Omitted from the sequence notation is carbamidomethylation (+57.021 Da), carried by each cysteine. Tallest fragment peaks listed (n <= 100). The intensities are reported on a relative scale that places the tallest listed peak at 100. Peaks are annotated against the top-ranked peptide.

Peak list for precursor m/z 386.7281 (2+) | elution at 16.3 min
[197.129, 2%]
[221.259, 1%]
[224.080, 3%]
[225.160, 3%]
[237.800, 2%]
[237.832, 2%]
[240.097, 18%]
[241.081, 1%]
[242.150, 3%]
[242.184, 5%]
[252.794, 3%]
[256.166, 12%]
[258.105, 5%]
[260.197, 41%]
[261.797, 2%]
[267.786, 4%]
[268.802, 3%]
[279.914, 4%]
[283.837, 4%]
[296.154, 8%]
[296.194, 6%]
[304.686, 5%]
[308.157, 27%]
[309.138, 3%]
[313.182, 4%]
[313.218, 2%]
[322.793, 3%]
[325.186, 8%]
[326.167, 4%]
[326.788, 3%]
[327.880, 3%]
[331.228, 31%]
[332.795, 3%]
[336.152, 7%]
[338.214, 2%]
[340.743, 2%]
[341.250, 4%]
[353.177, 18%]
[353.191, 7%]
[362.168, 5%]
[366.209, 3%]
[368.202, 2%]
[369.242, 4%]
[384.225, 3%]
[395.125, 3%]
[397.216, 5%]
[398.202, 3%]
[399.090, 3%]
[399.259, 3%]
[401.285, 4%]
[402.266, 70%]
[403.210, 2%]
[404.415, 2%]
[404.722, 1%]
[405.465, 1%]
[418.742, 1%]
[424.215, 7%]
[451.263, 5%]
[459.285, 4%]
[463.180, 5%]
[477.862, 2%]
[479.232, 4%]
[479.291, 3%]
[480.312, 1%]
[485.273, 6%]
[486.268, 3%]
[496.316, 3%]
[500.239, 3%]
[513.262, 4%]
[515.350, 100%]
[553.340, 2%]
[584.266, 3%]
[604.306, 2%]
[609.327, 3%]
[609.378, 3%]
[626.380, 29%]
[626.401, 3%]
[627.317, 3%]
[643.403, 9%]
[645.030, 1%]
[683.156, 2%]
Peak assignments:
y2 +LK	260.20
y3 +A	331.23
y4 +A	402.27
y5 +L	515.35
y6 +Q	643.40
b2 +EQ	258.11
b5 +LAA	513.26
y2-18	242.18
y3-18	313.22
y6-17	626.38
b2-18	240.10
b2-17	241.08
b3-18	353.18
b4-18	424.22
b6-17	609.33
int QLA	313.18
int LAAL	369.24
Peptide call: EQLAALK
Certainty: 0.99
Formula: C34H61N9O11
Precursor mass error: -9.6 ppm
Bonds covered: 5 of 6
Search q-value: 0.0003
From protein: ATPase inhibitor, mitochondrial (ATP5IF1, P01096)
Residues: 65-71
Taxon: Bos taurus
Order taken from the database: L6-K7

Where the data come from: Sample: Bos taurus. Digestion protease: trypsin. Instrument: timsTOF Pro.